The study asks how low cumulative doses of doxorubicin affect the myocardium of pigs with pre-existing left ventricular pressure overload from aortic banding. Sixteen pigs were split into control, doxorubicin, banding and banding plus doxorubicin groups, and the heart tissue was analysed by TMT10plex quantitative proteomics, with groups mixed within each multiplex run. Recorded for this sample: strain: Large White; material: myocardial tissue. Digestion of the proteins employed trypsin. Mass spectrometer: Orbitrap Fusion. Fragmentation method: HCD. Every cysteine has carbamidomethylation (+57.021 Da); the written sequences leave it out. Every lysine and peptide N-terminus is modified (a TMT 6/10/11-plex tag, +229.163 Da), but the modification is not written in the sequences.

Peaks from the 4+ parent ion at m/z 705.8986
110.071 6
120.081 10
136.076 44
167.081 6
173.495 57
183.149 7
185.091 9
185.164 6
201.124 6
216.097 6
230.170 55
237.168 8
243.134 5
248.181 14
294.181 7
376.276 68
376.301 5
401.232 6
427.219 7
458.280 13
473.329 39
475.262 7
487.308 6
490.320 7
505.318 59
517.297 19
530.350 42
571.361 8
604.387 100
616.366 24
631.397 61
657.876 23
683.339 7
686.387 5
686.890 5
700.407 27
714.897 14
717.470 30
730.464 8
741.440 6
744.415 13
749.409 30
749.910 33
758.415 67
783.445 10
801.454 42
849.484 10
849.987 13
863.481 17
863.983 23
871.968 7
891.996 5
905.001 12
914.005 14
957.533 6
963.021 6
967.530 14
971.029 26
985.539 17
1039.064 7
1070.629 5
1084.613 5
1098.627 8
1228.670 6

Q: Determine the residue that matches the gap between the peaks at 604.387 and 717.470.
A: The gap amounts to 113.083; the matching residue is leucine or isoleucine (L/I) at residue mass 113.084.

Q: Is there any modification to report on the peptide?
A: No, none to report.

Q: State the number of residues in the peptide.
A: Length: 19 residues.

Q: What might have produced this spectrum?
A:
  WTVPEKDGGSPITNYIVEK (very high)

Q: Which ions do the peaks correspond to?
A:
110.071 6 ?
120.081 10 ?
136.076 44 Y immonium
167.081 6 int. SP-18
173.495 57 ?
183.149 7 ?
185.091 9 int. SP
185.164 6 ?
201.124 6 int. TV
216.097 6 int. TN
230.170 55 whole tag
237.168 8 ?
243.134 5 ?
248.181 14 ?
294.181 7 y3-17(2+)
376.276 68 y1
376.301 5 ?
401.232 6 ?
427.219 7 int. TVPE
458.280 13 ?
473.329 39 ?
475.262 7 ?
487.308 6 y2-18
490.320 7 ?
505.318 59 y2
517.297 19 b2
530.350 42 ?
571.361 8 ?
604.387 100 y3
616.366 24 b3
631.397 61 ?
657.876 23 b7(2+)
683.339 7 ?
686.387 5 b8(2+)
686.890 5 b8(2+) M+1
700.407 27 ?
714.897 14 b9(2+)
717.470 30 y4
730.464 8 ?
741.440 6 ?
744.415 13 ?
749.409 30 b10-18(2+)
749.910 33 b10-18(2+) M+1
758.415 67 b10(2+)
783.445 10 ?
801.454 42 ?
849.484 10 ?
849.987 13 ?
863.481 17 b12(2+)
863.983 23 b12(2+) M+1
871.968 7 ?
891.996 5 ?
905.001 12 b13-18(2+)
914.005 14 b13(2+)
957.533 6 ?
963.021 6 ?
967.530 14 ?
971.029 26 b14(2+)
985.539 17 ?
1039.064 7 ?
1070.629 5 ?
1084.613 5 ?
1098.627 8 ?
1228.670 6 ?
Probably co-isolated: LDIETPSLEGTVTGPK, charge 3, m/z 705.74; its peaks: b2 458.280, y2 473.329, y3 530.350, b3 571.361, y4 631.397, b4 700.407, y5 730.464, b5 801.454, b7 985.539, b8 1098.627